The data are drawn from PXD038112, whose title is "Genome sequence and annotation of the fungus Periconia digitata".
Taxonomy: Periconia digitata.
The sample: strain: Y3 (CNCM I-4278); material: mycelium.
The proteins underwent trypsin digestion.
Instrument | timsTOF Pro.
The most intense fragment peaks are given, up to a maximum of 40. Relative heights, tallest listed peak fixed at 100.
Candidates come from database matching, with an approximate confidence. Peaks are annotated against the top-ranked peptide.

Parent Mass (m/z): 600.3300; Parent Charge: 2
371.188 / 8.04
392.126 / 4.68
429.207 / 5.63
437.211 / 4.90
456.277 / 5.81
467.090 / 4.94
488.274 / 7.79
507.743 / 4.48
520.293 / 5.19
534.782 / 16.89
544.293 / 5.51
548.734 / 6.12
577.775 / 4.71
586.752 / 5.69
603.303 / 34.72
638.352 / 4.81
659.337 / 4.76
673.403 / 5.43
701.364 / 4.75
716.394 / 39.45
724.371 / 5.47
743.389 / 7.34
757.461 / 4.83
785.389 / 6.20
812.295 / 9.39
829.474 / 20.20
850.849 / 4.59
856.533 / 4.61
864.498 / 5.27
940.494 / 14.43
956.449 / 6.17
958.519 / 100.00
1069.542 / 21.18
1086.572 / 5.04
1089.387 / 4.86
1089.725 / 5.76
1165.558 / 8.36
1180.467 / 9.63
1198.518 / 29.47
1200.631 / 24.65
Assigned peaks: 488.274 = y4, 603.303 = y5, 716.394 = y6, 829.474 = y7, 958.519 = y8, 1086.572 = y9, 371.188 = b3, 940.494 = y8-H2O, 1069.542 = y9-NH3, 534.782 = y9-H2O++
Sequence: IQEILDEAIR
Match probability: 99%
Mods: none; Molecular formula: C52H90N14O18; Calculated mass: 1198.6558 Da; Precursor mass error: -8.6 ppm; Matched intensity: 56%; Cleavages seen: 6 of 9; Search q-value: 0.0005; From protein: Uncharacterized protein (PDIGIT_LOCUS2386, A0A9W4U6P0); Location: 532-541